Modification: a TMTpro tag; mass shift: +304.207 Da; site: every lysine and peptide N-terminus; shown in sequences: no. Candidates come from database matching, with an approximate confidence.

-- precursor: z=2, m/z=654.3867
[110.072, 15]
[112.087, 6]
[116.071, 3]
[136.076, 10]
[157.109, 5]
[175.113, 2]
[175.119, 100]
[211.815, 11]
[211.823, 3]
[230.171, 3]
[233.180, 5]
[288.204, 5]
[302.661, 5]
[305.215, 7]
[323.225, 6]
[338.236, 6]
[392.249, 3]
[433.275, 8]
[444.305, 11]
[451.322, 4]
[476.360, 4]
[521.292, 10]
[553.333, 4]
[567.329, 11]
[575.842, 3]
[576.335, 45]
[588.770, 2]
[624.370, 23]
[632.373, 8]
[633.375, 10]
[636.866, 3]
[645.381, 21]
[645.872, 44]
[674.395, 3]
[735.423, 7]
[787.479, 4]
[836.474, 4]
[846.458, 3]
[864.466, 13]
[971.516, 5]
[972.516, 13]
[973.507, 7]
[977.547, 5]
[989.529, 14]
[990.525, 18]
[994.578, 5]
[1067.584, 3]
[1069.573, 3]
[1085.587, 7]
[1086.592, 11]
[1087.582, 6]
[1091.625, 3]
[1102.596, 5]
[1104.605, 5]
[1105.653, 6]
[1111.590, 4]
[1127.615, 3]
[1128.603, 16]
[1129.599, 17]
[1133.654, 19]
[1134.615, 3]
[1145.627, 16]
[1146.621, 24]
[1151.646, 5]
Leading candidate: SEITELRR [almost certain, 99%]
Mods: only the fixed ones | Molecular formula: C49[13C]7H99N15[15N]2O18 | Precursor mass error: +4.5 ppm | Share of listed intensity explained: 42%
Peaks accounted for: 112.087: immonium R-NH3 | 157.109: y1-H2O | 175.119: y1 | 305.215: tag ion | 392.249: b1 | 444.305: y3 | 521.292: b2 | 567.329: b7++ | 645.381: precursor-H2O++ | 645.872: precursor-NH3++ | 674.395: y5 | 735.423: b4 | 787.479: y6 | 836.474: a5 | 846.458: b5-H2O | 864.466: b5 | 977.547: b6 | 1105.653: a7 | 1133.654: b7

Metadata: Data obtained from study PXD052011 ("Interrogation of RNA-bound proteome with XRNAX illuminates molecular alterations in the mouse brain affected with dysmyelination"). Material from Mus musculus was analysed. The study used XRNAX RNA-protein interactome capture after UV crosslinking of mouse brain homogenates to profile RNA-bound proteins in dysmyelinated (shiverer) brain compared with wild type, alongside whole brain proteomics. Homogenization by cryo-pulverization or Dounce homogenization was also compared. Samples were TMT-multiplexed, so each run holds several conditions. The sample: material: whole brain. Enzyme: trypsin. These are HCD spectra acquired on Q Exactive HF-X.